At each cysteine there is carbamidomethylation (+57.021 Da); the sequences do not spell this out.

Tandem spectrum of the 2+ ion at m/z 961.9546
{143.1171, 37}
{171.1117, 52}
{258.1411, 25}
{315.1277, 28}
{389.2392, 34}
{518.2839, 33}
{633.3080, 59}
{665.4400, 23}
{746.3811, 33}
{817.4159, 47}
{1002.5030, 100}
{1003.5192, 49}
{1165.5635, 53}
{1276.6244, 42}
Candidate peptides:
  VAENSEQYGQALDEIEK | 99%
Mods: none; Precursor mass error: +2.1 ppm; Share of listed intensity explained: 88%; Bonds covered: 8 of 16; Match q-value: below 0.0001; From protein: Septation ring formation regulator EzrA (ezrA, Q97RK0); Position in protein: 160-176; Species: Streptococcus pneumoniae
Assignments:
143.1171 a2
171.1117 b2
258.1411 y2-H2O
315.1277 AEN internal
389.2392 y3
518.2839 y4
633.3080 y5
746.3811 y6
817.4159 y7
1002.5030 y9
1165.5635 y10
1276.6244 y11-NH3

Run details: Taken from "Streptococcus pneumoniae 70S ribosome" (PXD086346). The sample originates from Streptococcus pneumoniae TIGR4. Purified 70S ribosomes were lysed in LDS buffer with nuclease. 20 µg of protein was run partway into a 10% Bis-Tris gel and Coomassie stained. Each lane was cut into three slices and digested with trypsin. LC-MS/MS on a Q Exactive HF. The sample: strain: TIGR4; material: purified 70S ribosome; extract: in-gel trypsin digest, three gel slices. The digesting enzyme was trypsin. Instrument: Q Exactive HF.